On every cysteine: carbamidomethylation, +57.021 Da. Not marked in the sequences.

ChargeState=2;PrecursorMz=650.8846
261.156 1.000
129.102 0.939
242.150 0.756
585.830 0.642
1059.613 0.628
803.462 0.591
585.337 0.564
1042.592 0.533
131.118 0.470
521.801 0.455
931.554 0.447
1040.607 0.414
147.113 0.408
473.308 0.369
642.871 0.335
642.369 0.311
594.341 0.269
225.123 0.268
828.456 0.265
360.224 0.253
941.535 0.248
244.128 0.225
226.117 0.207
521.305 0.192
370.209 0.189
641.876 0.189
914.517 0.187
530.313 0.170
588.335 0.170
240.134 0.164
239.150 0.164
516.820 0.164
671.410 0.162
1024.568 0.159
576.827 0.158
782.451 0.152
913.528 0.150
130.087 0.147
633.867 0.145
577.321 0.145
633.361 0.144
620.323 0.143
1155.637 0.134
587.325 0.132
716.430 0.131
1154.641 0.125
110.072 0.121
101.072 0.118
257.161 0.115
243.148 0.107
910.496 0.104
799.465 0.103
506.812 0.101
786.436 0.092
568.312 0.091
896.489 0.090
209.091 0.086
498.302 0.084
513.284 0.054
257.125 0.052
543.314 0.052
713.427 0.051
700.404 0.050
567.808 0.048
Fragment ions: y1 = 147.113, y2 = 261.156, y3 = 360.224, y4 = 473.308, y5 = 588.335, y6 = 716.430, y7 = 803.462, y8 = 931.554, y9 = 1059.613, y9(2+) = 530.313, y10(2+) = 594.341, b2 = 242.150, b3 = 370.209, b4 = 498.302, b5 = 585.337, b6 = 713.427, b7 = 828.456, b8 = 941.535, b9 = 1040.607, y1-H2O = 129.102, y1-NH3 = 130.087, y2-NH3 = 244.128, y7-NH3 = 786.436, y9-NH3 = 1042.592, y9-H2O(2+) = 521.305, y9-NH3(2+) = 521.801, y10-NH3(2+) = 585.830, b2-NH3 = 225.123, b5-NH3 = 568.312, precursor-H2O(2+) = 641.876, precursor-NH3(2+) = 642.369, int(QQ) = 257.125, int(QK) = 257.161, imm(Q) = 101.072, precursor-NH3(2+) iso1 = 642.871
Top candidate: IQQKSKDIVNK (very strong)
PTMs: none
Calculated mass: 1299.7510 Da
Mass error: +2.8 ppm
Matched intensity: 74%
Bonds covered: 10 of 10
Protein match: Kinesin-like protein KIF11 (KIF11, P52732)

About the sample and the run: The material is from Homo sapiens. Recorded for this sample: strain: SUP-B15; material: cells; extract: HLA class I bound peptides (immunoprecipitation); method: Q Exactive. Fragmentation | HCD.